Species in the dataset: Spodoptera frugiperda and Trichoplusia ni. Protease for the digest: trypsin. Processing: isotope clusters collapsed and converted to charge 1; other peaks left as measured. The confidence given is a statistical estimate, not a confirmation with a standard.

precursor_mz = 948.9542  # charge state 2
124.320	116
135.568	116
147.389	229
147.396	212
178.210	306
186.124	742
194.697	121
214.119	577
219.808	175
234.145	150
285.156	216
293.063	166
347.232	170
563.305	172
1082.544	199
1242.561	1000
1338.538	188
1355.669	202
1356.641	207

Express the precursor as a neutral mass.
Multiplying (m/z − 1.00728) by 2 gives a neutral mass of 1895.894 Da.

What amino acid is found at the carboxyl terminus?
Lysine, K.

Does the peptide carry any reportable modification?
Yes - carbamidomethylation on C7.

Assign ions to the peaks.
234.145 -> y2 +SK, 347.232 -> y3 +L, 563.305 -> y5 +DT, 1082.544 -> y9, 1242.561 -> y10 +C(+57.02), 1355.669 -> y11 +I, 214.119 -> b2 +NV, 285.156 -> b3 +A, 186.124 -> a2

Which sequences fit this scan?
NVAQEIC(+57.02)NEYIDTLSK [firm]

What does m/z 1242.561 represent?
m/z 1242.561 is assigned as y10, that is, the last 10 residues (CNEYIDTLSK), charge 1+.

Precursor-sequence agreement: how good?
The m/z should be 948.9540 in theory, so the error is +0.2 ppm.

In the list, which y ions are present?
y2, y3, y5, y9, y10 and y11.